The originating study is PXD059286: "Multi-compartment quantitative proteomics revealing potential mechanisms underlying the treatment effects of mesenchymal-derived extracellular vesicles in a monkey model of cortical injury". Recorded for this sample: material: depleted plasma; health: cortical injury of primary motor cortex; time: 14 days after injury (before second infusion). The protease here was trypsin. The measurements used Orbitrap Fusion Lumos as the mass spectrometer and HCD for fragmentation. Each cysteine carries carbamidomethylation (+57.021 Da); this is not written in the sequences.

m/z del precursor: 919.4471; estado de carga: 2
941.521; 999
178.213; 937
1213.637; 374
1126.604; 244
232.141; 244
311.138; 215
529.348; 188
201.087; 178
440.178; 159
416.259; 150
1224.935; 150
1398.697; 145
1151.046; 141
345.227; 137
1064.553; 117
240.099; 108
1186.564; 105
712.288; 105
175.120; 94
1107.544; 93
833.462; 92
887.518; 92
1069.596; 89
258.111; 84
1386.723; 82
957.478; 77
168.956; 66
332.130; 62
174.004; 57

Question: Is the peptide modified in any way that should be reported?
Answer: Yes, list cyclisation to pyroglutamate on the N-terminus.

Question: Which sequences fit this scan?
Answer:
  [-17.0265]-QQAEGQSGQPWELALGR [99%]

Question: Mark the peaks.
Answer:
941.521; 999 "y8"
178.213; 937 "n/a"
1213.637; 374 "y11"
1126.604; 244 "y10"
232.141; 244 "y2"
311.138; 215 "b3"
529.348; 188 "y5"
201.087; 178 "AE internal"
440.178; 159 "b4"
416.259; 150 "y4"
1224.935; 150 "n/a"
1398.697; 145 "y13"
1151.046; 141 "n/a"
345.227; 137 "y3"
1064.553; 117 "n/a"
240.099; 108 "b2"
1186.564; 105 "n/a"
712.288; 105 "b7"
175.120; 94 "y1"
1107.544; 93 "n/a"
833.462; 92 "n/a"
887.518; 92 "n/a"
1069.596; 89 "y9"
258.111; 84 "AEG internal"
1386.723; 82 "n/a"
957.478; 77 "n/a"
168.956; 66 "n/a"
332.130; 62 "n/a"
174.004; 57 "n/a"

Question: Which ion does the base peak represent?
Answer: Ion: y8. m/z: 941.521. Corresponds to the last 8 residues (PWELALGR), charge 1+.

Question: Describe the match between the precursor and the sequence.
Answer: That is an error of +2.3 ppm, since the calculated m/z is 919.4450.